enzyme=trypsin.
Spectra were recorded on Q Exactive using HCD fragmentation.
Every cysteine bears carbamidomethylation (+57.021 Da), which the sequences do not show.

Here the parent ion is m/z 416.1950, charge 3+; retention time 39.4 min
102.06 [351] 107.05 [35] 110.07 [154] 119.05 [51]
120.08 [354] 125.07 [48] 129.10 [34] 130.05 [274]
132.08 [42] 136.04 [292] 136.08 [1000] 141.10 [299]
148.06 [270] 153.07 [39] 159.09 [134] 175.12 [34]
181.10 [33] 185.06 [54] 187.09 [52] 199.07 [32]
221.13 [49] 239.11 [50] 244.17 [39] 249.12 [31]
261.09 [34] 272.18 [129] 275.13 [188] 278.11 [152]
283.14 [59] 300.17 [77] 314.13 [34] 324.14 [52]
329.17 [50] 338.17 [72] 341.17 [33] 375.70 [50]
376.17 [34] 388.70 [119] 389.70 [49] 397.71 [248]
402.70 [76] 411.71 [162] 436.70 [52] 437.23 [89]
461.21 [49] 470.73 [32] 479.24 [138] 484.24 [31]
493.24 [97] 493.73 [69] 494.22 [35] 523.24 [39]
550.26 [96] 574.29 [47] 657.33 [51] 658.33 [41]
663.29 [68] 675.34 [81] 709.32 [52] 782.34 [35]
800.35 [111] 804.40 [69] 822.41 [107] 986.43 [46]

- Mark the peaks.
  * 102.06 = Imm-E
* 110.07 = Imm-H
* 120.08 = Imm-F
* 130.05 = y_1-H2O
* 136.08 = Imm-Y
* 148.06 = y_1
* 159.09 = Imm-W
* 221.13 = TF-CO internal
* 239.11 = HT internal
* 249.12 = TF internal
* 272.18 = a_2
* 275.13 = HH internal
* 278.11 = YN internal
* 300.17 = b_2
* 329.17 = b_5-H2O 2+
* 338.17 = b_5 2+
* 402.70 = b_6-H2O 2+
* 411.71 = b_6 2+
* 437.23 = b_3
* 461.21 = WHH internal
* 484.24 = b_7-H2O 2+
* 493.24 = b_7 2+
* 523.24 = HHTF internal
* 550.26 = b_8 2+
* 574.29 = b_4
* 657.33 = b_5-H2O
* 675.34 = b_5
* 804.40 = b_6-H2O
* 822.41 = b_6

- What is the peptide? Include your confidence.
  IWHHTFYNE (99%)

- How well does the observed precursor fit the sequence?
  The calculated m/z is 416.1928, so the error is +5.2 ppm.

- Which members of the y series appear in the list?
  y1.

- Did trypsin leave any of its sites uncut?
  No, none.

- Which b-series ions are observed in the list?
  b2, b3, b4, b5, b6, b7 and b8.